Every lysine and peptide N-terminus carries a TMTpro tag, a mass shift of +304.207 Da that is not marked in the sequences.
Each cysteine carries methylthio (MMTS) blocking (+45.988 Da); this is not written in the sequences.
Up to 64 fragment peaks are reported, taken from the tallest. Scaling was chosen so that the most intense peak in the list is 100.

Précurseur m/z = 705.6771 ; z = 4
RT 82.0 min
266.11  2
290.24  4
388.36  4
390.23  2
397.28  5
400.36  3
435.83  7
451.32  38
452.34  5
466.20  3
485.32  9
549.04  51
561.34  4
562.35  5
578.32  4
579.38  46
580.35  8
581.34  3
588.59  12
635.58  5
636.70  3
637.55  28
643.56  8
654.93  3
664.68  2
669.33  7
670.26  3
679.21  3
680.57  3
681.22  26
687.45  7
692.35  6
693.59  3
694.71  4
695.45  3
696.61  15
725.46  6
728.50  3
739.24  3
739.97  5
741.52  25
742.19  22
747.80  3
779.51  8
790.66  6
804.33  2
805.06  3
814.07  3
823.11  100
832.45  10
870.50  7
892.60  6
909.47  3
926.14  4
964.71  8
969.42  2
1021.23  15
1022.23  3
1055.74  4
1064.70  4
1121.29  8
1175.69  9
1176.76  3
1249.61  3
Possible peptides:
  YIFAAVDQKPSVISLQK (99%)
Monoisotopic mass: 2818.6778 Da | Mass error: +0.5 ppm | Matched intensity: 49% | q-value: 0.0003 | Organism: Homo sapiens | Measured neutral mass: 2818.679 Da
Matched peaks: y2++ at 290.24, y4++ at 390.23, y1 at 451.32, y1 13C at 452.34, b6++ at 485.32, y2-H2O at 561.34, y2-NH3 at 562.35, y2 at 579.38, y2 13C at 580.35, y8++ at 588.59, b3 at 728.50, y4 at 779.51, b9++ at 823.11, b5 at 870.50, y5 at 892.60, y11++ at 926.14, b12++ at 964.71, b13++ at 1021.23, b14++ at 1064.70, b15++ at 1121.29, y8 at 1175.69

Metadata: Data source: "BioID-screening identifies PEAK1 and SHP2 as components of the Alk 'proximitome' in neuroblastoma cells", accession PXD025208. The sample was obtained from Homo sapiens. Streptavidin pull-down of biotinylated proteins, on-bead LysC/trypsin digestion, TMTpro 16-plex labelling, high-pH reversed-phase fractionation into 5 fractions; nanoLC C18 on Orbitrap Fusion Lumos, SPS-MS3 reporter quantitation. Sample details: strain: neuroblastoma cell line expressing inducible ALK-BirA*; material: cells; extract: streptavidin pull-down of biotinylated proteins. Digestion protease: trypsin. MS2 spectra: CID, acquired on Orbitrap Fusion Lumos. Fragments were measured at unit resolution, so match them within 0.5 m/z.